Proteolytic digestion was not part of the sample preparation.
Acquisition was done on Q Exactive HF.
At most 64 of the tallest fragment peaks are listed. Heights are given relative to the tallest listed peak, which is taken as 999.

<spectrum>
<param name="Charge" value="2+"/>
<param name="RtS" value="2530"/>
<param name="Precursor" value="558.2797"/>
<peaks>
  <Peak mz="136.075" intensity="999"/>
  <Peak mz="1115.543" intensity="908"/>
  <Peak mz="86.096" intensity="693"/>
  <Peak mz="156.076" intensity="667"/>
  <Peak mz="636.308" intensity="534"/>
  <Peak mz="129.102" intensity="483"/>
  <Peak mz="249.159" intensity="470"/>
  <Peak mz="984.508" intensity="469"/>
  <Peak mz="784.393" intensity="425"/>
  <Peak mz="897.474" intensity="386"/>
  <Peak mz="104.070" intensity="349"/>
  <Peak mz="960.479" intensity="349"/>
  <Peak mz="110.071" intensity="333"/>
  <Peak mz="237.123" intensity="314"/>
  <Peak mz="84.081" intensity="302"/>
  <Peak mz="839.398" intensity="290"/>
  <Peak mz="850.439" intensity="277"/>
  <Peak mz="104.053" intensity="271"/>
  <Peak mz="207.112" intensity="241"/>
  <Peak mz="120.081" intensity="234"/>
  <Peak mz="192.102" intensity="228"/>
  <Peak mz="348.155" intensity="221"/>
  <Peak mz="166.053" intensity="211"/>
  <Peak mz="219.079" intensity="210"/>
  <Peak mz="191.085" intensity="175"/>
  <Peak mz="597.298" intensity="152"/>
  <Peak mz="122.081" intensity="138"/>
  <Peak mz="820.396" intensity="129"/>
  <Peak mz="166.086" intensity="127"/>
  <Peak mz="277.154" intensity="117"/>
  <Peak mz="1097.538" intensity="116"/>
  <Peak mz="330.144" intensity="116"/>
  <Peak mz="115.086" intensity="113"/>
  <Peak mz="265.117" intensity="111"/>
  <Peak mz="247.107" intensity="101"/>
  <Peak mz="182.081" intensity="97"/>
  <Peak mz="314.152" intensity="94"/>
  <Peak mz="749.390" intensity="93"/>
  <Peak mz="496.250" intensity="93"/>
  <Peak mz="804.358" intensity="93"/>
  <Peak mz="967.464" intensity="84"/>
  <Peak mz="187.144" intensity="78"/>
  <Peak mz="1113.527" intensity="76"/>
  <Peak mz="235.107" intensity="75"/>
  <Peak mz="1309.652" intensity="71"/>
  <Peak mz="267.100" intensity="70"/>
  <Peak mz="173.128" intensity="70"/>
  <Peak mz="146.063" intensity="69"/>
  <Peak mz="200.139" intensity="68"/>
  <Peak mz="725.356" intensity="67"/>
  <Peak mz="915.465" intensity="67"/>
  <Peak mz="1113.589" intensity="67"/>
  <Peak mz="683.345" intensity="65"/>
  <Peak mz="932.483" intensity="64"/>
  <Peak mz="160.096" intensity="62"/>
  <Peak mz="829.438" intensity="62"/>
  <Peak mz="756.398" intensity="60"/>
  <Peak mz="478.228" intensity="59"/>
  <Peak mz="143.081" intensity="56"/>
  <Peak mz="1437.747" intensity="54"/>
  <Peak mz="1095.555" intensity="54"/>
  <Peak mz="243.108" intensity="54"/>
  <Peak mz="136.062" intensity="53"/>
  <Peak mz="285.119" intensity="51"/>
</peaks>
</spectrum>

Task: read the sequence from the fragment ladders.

Precursor neutral mass is 1114.545 Da (m/z 558.2797, charge state 2+).

From the C-terminus, the y series, with water plus one proton (19.018) as its origin:
y1 156.076: +137.058 = H
y2 285.119: +129.043 = E
y? 683.345: +398.226 = residues not identified by this step
y? 784.393: +101.048 = T
y? 897.474: +113.081 = L/I
y? 984.508: +87.034 = S
What is left from the last y ion to MH+: 131.04 = M

b series from the N-terminal end, starting value H+ (1.007):
b2 219.079: +218.072 = a gap, perhaps A + M(+15.99), or M + S
b? 960.479: +741.400 = residues not identified by this step
Delta mass, final b ion to full peptide (MH+ minus water): 137.06 = H

Result: MSLT{398.226}EH, incomplete where a mass is shown. Mass does not tell L from I, so L stands for either.

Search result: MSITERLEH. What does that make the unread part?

The gap of 398.226 is ERL, calculated 398.228.
The peptide's calculated mass is 1114.544 Da.

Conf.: confident
Marked peaks:
- 86.10: L/I immonium
- 104.05: M immonium
- 110.07: H immonium
- 156.08: y1
- 191.09: a2
- 219.08: b2
- 285.12: y2
- 314.15: b3-H2O
- 683.35: y5
- 784.39: y6
- 897.47: y7
- 932.48: a8
- 960.48: b8
- 984.51: y8
- 1115.54: prec